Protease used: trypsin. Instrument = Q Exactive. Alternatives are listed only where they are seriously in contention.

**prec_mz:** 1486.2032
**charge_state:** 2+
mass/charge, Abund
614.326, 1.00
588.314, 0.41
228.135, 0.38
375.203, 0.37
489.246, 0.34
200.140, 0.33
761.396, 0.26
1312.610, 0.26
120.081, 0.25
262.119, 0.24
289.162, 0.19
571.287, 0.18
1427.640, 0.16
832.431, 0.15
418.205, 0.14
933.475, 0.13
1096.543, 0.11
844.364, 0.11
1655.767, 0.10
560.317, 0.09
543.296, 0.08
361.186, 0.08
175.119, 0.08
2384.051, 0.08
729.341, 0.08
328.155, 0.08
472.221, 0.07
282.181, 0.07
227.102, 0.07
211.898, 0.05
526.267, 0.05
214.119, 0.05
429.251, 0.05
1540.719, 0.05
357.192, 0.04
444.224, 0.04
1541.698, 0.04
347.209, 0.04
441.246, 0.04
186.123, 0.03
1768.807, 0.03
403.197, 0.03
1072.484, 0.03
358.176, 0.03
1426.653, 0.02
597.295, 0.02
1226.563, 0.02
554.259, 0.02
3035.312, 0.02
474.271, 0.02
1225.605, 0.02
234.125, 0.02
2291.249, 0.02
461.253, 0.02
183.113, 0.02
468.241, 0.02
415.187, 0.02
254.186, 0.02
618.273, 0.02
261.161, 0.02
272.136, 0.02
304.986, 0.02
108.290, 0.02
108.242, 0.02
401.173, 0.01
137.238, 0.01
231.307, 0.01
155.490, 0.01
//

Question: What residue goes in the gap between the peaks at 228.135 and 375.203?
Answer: The match is phenylalanine (F): gap 147.068, residue mass 147.068.

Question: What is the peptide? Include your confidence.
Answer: NLFNVPETSSNLDIN(deam)SEYTAFPVENR - 98%

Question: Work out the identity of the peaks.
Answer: 614.326 y(5) | 588.314 b(5) | 228.135 b(2) | 375.203 b(3) | 489.246 b(4) | 200.140 a(2) | 761.396 y(6) | 1312.610 y(11) | 120.081 immonium F | 262.119 int FN | 289.162 y(2) | 571.287 b(5)-NH3 | 1427.640 y(12) | 832.431 y(7) | 418.205 y(3) | 933.475 y(8) | 1096.543 y(9) | 1655.767 y(14) | 560.317 a(5) | 361.186 int FNV | 175.119 y(1) | 472.221 b(4)-NH3 | 227.102 int PE | 214.119 int NV | 1540.719 y(13) | 357.192 b(3)-H2O | 347.209 a(3) | 186.123 int NV-CO | 1072.484 b(10)-NH3 | 358.176 b(3)-NH3 | 597.295 y(5)-NH3 | 474.271 int LFNV | 234.125 int FN-CO | 461.253 a(4) | 261.161 int LF | 272.136 y(2)-NH3 | 401.173 y(3)-NH3